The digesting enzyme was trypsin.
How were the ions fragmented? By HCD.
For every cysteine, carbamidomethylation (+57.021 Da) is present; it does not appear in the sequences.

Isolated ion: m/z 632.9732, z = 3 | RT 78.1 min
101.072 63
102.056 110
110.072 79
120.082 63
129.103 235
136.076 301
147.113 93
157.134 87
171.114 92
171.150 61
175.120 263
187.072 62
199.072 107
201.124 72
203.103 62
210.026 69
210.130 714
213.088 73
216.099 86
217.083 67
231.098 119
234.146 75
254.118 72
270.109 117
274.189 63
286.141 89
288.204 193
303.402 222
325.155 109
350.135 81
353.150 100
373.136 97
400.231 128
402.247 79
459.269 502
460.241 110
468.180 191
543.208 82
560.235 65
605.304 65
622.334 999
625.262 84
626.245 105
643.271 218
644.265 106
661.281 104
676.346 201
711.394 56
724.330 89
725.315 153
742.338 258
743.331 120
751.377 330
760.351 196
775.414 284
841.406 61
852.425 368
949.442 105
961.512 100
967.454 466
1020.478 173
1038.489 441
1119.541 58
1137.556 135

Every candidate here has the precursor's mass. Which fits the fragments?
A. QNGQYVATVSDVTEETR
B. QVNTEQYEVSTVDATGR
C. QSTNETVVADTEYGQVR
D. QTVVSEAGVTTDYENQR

Candidate C.

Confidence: very high, 99%
Marked peaks:
ion	m/z
y5	622.334
y4	459.269
y8	967.454
y9	1038.489
y7	852.425
y6	751.377
immonium Y	136.076
y1	175.120
b7-H2O	742.338
b6-H2O	643.271
b7	760.351
y9-H2O	1020.478
y10	1137.556
int. ET	231.098
immonium E	102.056
b2-NH3	199.072
y8-H2O	949.442
b6	661.281
int. VA	171.114
int. VAD	286.141
b2	216.099
b5-NH3	543.208
int. EYG	350.135
y3	402.247
int. ET-H2O	213.088
int. TV	201.124
int. DT	217.083
y5-NH3	605.304
b5	560.235
a1	101.072
y2	274.189
int. AD	187.072
int. ET-CO	203.103
y15(2+)	841.406
y10-H2O	1119.541